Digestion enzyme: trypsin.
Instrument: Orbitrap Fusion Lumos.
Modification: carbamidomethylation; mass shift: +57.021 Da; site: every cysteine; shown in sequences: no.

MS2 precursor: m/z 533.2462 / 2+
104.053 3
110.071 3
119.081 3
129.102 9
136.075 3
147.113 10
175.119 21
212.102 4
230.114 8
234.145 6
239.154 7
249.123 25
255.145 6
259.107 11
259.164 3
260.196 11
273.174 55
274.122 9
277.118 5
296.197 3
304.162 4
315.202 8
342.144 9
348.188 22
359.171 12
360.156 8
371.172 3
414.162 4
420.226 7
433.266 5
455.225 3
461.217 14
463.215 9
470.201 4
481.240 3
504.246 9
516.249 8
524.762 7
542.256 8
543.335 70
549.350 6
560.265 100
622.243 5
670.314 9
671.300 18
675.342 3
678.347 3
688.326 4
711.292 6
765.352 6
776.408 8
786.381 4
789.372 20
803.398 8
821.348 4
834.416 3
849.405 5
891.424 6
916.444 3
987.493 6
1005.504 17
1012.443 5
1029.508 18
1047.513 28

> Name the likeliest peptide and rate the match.
EFTQPDGGSK
Estimated probability: 99%

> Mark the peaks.
| m/z | ion |
|---|---|
| 129.102 | y1-H2O |
| 147.113 | y1 |
| 234.145 | y2 |
| 249.123 | a2 |
| 259.107 | b2-H2O |
| 277.118 | b2 |
| 348.188 | y4 |
| 360.156 | b3-H2O |
| 414.162 | int PDGGS |
| 463.215 | y5 |
| 542.256 | y6-H2O |
| 560.265 | y6 |
| 670.314 | y7-H2O |
| 671.300 | y7-NH3 |
| 688.326 | y7 |
| 789.372 | y8 |

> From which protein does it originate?
acylaminoacyl-peptidase (g.32372, A0A1B6FVD6, Cuerna arida), residues 92 to 101.

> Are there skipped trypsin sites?
No missed cleavages.

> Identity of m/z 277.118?
You are looking at b2 at m/z 277.118, which corresponds to the first 2 residues (EF), charge 1+.